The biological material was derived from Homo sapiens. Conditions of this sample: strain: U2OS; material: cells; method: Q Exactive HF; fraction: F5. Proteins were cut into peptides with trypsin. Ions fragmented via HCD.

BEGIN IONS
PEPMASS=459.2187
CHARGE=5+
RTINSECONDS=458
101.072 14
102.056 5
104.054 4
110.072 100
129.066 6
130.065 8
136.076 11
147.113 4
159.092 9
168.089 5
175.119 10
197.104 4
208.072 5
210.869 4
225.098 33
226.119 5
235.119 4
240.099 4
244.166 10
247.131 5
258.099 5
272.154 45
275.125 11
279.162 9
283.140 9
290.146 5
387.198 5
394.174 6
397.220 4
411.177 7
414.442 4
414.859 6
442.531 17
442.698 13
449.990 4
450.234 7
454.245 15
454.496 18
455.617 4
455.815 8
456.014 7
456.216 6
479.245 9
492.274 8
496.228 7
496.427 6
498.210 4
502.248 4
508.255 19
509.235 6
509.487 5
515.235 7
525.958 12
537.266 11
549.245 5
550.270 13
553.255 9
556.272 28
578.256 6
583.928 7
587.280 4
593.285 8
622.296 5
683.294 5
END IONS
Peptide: SHWSQGSSSHASRPQEPRN[Deamidated]R
How sure: probable, 95%
Runners-up: none found
Elemental formula: C93H142N36O33
Calculated mass: 2291.0540 Da
Error: +1.4 ppm
Share of listed intensity explained: 54%
Cleavages seen: 11 of 19
Protein match: E3 ubiquitin-protein ligase Arkadia (RNF111, Q6ZNA4)
Taxon: Homo sapiens
Measured neutral mass: 2291.057 Da
Labelled peaks: 101.072 Q immonium; 102.056 E immonium; 110.072 H immonium; 159.092 W immonium; 175.119 y1; 197.104 a2; 225.098 b2; 226.119 internal PQ; 272.154 y4²⁺; 290.146 y2; 411.177 b3; 450.234 y11³⁺; 455.617 p-H2O⁵⁺; 455.815 p-NH3⁵⁺; 456.014 p-NH3⁵⁺ 13C; 456.216 p-NH3⁵⁺ 13C2; 479.245 y12³⁺; 498.210 b4; 508.255 y13³⁺; 537.266 y14³⁺; 556.272 y15³⁺; 583.928 b16³⁺; 683.294 b6